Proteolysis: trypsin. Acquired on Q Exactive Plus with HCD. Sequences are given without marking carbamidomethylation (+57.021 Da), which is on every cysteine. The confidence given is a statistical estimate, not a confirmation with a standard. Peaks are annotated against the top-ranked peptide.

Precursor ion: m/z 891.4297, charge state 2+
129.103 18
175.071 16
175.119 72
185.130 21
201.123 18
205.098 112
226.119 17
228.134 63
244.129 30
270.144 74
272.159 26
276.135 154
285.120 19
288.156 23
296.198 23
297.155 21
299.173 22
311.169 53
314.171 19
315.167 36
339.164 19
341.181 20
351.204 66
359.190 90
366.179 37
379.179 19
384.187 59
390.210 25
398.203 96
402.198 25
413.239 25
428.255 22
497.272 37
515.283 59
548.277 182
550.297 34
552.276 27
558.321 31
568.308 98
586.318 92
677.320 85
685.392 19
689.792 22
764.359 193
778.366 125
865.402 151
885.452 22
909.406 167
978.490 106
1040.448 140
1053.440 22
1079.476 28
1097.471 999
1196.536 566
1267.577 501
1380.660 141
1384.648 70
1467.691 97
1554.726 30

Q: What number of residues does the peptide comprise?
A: Number of residues: 18.

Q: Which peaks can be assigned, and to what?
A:
175.12	y1 +R
390.21	y3 +TN
548.28	y5 +GT
677.32	y6 +E
778.37	y7 +T
909.41	y8 +M
1040.45	y9 +M
1097.47	y10 +G
1196.54	y11 +V
1267.58	y12 +A
1380.66	y13 +L
1467.69	y14 +S
1554.73	y15 +S
228.13	b3 +AGV
315.17	b4 +S
402.20	b5 +S
515.28	b6 +L
586.32	b7 +A
685.39	b8 +V
297.16	b4-H2O
384.19	b5-H2O
497.27	b6-H2O
568.31	b7-H2O
558.32	a7
175.07	int. SS
185.13	int. LA
201.12	int. SL
226.12	int. GVS-H2O
244.13	int. GVS
270.14	int. SSL-H2O
272.16	int. SLA
288.16	int. SSL
359.19	int. SSLA

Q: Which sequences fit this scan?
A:
- AGVSSLAVGMMTEGTTNR: firm, 99%

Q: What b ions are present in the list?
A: b3, b4, b5, b6, b7 and b8.

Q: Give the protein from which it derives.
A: M16 family peptidase (CCNA_02661, A0A0H3CB39), residues 543 to 560.

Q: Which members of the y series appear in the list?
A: y1, y3, y5, y6, y7, y8, y9, y10, y11, y12, y13, y14 and y15.